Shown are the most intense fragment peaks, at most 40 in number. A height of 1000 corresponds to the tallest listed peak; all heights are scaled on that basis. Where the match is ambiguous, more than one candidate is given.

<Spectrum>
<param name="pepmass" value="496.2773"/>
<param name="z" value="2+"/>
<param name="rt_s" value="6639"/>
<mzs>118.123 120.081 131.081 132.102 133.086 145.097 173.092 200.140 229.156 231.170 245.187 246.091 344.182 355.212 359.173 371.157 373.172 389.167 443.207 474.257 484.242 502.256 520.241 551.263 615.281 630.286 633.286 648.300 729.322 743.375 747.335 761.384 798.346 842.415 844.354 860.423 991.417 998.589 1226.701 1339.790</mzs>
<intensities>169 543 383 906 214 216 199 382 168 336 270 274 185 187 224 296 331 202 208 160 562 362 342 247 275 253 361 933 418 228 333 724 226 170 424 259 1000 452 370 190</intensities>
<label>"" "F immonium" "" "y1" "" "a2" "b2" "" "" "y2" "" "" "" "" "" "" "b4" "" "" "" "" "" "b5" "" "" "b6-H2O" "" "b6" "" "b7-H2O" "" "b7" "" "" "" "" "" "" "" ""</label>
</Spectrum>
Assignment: TAEAFQIVL
Probability: 0.99
PTMs: none
Monoisotopic mass: 990.5386 Da
Precursor mass error: +1.5 ppm
Matched intensity: 36%
Bonds covered: 6 of 8
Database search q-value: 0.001
Protein: Protein spinster homolog 1 (SPNS1, Q9H2V7)
Protein positions: 417-425
Species: Homo sapiens
Stretches of unproven order: T1-A2, E3-A4

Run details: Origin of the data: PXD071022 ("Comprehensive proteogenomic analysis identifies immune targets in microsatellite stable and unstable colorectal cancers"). The analysed material came from Homo sapiens. No protease step here; the peptides were measured undigested. Run on Orbitrap Ascend.